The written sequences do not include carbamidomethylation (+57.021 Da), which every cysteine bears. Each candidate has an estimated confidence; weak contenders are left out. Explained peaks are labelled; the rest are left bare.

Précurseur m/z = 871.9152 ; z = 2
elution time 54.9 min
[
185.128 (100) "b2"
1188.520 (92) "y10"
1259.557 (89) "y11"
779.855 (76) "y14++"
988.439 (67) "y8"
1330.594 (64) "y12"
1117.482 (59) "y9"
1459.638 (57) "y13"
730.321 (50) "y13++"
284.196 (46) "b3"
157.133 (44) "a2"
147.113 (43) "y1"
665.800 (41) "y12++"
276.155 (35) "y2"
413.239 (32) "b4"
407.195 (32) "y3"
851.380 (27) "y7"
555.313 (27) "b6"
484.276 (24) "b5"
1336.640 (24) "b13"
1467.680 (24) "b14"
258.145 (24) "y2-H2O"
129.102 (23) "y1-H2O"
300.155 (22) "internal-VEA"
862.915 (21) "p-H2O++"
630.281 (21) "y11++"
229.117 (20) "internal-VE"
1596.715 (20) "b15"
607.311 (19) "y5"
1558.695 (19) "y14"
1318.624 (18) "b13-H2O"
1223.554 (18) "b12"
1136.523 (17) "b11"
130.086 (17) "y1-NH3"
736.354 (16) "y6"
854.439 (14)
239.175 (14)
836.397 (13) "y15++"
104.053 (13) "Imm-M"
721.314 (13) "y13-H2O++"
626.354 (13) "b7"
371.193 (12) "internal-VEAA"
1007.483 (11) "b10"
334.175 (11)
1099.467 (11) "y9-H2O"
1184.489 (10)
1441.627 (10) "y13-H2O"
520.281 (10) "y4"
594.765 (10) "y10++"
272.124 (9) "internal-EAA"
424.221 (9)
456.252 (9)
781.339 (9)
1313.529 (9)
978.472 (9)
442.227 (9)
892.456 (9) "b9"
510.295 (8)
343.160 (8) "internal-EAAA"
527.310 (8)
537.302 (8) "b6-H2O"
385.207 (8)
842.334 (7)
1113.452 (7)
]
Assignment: ALVEAAAEHDESLMEK [secure, 99%]
Formula: C73H119N19O28S; Calculated mass: 1741.8193 Da; Precursor error: -2.0 ppm; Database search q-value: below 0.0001; Measured neutral mass: 1741.816 Da

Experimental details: Protein cleavage by trypsin. Fragmentation was carried out by HCD, with Orbitrap Exploris 480 as the instrument.